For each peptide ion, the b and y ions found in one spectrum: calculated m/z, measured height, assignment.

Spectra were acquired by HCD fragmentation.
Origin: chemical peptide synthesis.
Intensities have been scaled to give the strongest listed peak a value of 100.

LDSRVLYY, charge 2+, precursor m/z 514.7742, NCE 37
684.404 [100] b6
182.081 [85] y1
571.320 [67] b5
800.430 [59] y6
915.457 [54] y7
472.251 [53] b4
847.467 [32] b7
345.145 [29] y2
229.118 [11] b2
458.229 [7] y3
458.232 [7] y7^2
713.398 [3] y5
286.164 [3] b5^2
236.629 [2] b4^2
316.150 [1] b3
342.706 [1] b6^2

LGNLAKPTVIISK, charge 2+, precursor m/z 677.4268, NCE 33
234.145 [100] y2
285.156 [93] b3
757.482 [78] y7
894.541 [38] b9
347.229 [35] y3
1007.625 [34] b10
956.614 [33] y9
147.113 [30] y1
885.577 [28] y8
469.277 [24] b5
620.885 [19] y12^2
398.240 [19] b4
460.313 [15] y4
592.374 [14] y11^2
597.372 [12] b6
171.113 [11] b2
1120.709 [10] b11
535.353 [6] y10^2
795.472 [5] b8
1069.698 [4] y10
559.381 [4] y5
660.429 [3] y6
447.774 [3] b9^2
504.316 [2] b10^2
443.292 [2] y8^2
1207.741 [2] b12
379.245 [2] y7^2
694.425 [1] b7
1240.762 [1] y12
478.811 [1] y9^2
1183.741 [1] y11

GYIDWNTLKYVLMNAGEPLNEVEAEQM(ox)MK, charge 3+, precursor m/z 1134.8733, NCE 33
1434.660 [100] y12
882.370 [92] y7
753.327 [78] y6
717.834 [64] y12^2
981.438 [55] y8
1353.684 [52] b11
1224.524 [49] y10
221.092 [47] b2
682.290 [44] y5
553.247 [44] y4
425.189 [43] y3
1254.615 [39] b10
1110.481 [30] y9
449.203 [28] b4
963.457 [27] b8
334.176 [21] b3
1466.768 [21] b12
850.373 [19] b7
147.113 [16] y1
1337.608 [16] y11
278.153 [15] y2
1620.724 [14] y14
1091.552 [14] b9
891.948 [11] b15^2
1597.808 [11] b13
627.811 [7] b10^2
782.355 [7] y13^2
546.280 [7] b9^2
1563.703 [6] y13
1968.952 [5] b17

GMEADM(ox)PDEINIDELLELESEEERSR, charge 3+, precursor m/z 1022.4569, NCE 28
1208.080 [100] y20^2
318.112 [13] b3
980.977 [13] y16^2
651.211 [12] b6
189.069 [11] b2
1037.519 [11] y17^2
1281.597 [11] y21^2
1102.040 [10] y18^2
1339.111 [9] y22^2
504.176 [6] b5
1159.553 [6] y19^2
389.149 [4] b4
1374.629 [4] y23^2
809.900 [4] y13^2
867.413 [3] y14^2
923.955 [3] y15^2
1134.539 [2] y9
632.294 [2] y10^2
567.773 [2] y9^2
446.710 [2] y7^2
745.378 [1] y12^2
175.119 [1] y1
511.231 [1] y8^2
418.252 [1] y3
547.295 [1] y4
688.836 [1] y11^2
892.412 [1] y7
274.151 [1] y4^2
338.672 [1] y5^2
262.151 [1] y2